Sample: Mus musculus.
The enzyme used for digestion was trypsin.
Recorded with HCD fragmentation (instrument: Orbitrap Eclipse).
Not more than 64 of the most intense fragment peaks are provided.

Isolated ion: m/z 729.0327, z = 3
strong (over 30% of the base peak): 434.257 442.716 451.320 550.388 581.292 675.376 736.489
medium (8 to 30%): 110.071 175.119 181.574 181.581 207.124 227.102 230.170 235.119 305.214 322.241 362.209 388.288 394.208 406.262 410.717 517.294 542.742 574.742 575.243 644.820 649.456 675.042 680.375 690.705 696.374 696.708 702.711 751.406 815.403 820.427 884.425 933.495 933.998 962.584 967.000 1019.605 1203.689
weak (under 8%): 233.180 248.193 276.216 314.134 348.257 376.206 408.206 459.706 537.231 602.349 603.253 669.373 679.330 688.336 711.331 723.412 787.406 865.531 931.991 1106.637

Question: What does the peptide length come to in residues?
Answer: 14 residues.

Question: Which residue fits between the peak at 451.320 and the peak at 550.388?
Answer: Taking the difference yields 99.068, in agreement with valine (V), residue mass 99.068.

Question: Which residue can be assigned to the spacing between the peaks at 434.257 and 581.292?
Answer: Difference 147.035, in line with methionine (M) with oxidation (residue mass 147.035).

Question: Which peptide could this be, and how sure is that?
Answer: [TMTpro]-EM[Oxidation]PHS[Phospho]PSGPESVVK[TMTpro]
Confidence in the match: secure, 99%

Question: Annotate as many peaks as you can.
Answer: 451.320 y1 | 550.388 y2 | 649.456 y3 | 736.489 y4 | 865.531 y5 | 962.584 y6 | 1019.605 y7 | 1106.637 y8 | 1203.689 y9 | 602.349 y9++ | 434.257 b1 | 581.292 b2 | 815.403 b4 | 408.206 b4++ | 517.294 b2-CH4SO | 751.406 b4-CH4SO | 884.425 b5-H3PO4 | 442.716 b5-H3PO4++ | 574.742 b7-H2O++ | 603.253 b8-H2O++ | 406.262 a1 | 787.406 a4 | 696.374 p-H3PO4+++ | 207.124 int(PH-CO) | 227.102 int(PE) | 235.119 int(PH) | 314.134 int(PES) | 110.071 imm(H) | 305.214 tag ion | 575.243 b7-H2O++ isotope | 696.708 p-H3PO4+++ isotope